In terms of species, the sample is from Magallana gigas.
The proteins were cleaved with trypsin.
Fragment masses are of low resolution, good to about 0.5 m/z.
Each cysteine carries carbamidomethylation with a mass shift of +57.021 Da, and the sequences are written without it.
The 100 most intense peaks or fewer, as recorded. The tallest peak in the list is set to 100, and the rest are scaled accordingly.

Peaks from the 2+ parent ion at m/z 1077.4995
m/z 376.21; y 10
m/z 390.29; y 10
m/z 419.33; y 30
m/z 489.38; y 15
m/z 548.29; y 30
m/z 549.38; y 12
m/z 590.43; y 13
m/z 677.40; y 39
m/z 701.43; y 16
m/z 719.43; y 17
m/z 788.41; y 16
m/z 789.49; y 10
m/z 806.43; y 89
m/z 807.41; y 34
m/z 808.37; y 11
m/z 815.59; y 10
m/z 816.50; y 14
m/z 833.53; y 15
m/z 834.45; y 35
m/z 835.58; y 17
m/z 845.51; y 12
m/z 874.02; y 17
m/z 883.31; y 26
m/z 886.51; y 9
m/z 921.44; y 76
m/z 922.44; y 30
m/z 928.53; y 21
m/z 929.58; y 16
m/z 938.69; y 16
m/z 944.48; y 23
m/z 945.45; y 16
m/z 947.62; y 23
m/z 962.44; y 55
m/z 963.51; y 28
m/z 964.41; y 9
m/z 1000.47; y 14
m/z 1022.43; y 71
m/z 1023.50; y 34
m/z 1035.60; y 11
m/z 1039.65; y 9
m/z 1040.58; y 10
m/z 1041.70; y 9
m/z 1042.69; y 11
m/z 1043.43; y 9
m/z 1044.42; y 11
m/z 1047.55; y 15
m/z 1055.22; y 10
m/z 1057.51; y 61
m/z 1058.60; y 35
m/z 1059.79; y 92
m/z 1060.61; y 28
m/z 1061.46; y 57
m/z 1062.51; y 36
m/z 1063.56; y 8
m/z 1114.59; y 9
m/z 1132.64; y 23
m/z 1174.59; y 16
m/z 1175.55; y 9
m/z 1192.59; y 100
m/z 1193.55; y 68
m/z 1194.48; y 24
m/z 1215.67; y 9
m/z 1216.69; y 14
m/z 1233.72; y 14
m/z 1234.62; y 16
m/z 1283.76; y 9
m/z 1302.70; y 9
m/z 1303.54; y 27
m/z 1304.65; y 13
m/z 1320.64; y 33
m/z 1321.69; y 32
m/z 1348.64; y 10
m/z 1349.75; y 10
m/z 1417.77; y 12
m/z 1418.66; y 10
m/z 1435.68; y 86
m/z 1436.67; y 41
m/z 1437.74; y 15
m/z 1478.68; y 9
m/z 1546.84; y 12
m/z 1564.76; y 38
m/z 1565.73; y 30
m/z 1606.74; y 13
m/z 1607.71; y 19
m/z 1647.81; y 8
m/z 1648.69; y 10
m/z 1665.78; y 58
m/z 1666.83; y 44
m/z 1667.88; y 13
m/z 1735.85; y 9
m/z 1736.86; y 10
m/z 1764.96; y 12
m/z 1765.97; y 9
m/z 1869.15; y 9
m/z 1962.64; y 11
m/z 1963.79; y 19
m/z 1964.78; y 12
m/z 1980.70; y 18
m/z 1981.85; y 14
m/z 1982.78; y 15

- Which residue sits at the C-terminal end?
  Residue: arginine (R).

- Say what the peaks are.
  419.33 -> y3 | 548.29 -> y4 | 677.40 -> y5 | 806.43 -> y6 | 921.44 -> y7 | 1022.43 -> y8 | 1192.59 -> y10 | 1320.64 -> y11 | 1435.68 -> y12 | 1564.76 -> y13 | 1665.78 -> y14 | 833.53 -> y14++ | 1764.96 -> y15 | 947.62 -> y16++ | 390.29 -> b3 | 489.38 -> b4 | 590.43 -> b5 | 719.43 -> b6 | 834.45 -> b7 | 962.44 -> b8 | 1132.64 -> b10 | 1233.72 -> b11 | 1348.64 -> b12 | 1606.74 -> b14 | 1735.85 -> b15 | 788.41 -> y6-H2O | 1174.59 -> y10-H2O | 1648.69 -> y14-NH3 | 701.43 -> b6-H2O | 816.50 -> b7-H2O | 944.48 -> b8-H2O | 1057.51 -> b9-H2O | 1114.59 -> b10-H2O | 1215.67 -> b11-H2O | 1216.69 -> b11-NH3 | 1047.55 -> a9 | 549.38 -> y4 iso1 | 789.49 -> y6-H2O iso1 | 807.41 -> y6 iso1 | 835.58 -> b7 iso1 | 922.44 -> y7 iso1 | 963.51 -> b8 iso1 | 1023.50 -> y8 iso1 | 1058.60 -> b9-H2O iso1 | 1193.55 -> y10 iso1 | 1321.69 -> y11 iso1 | 1349.75 -> b12 iso1 | 1436.67 -> y12 iso1 | 1565.73 -> y13 iso1 | 1666.83 -> y14 iso1 | 1736.86 -> b15 iso1 | 1765.97 -> y15 iso1

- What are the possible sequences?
  1. LFEVTEDQLGTDEEEMIR [confident, 99%]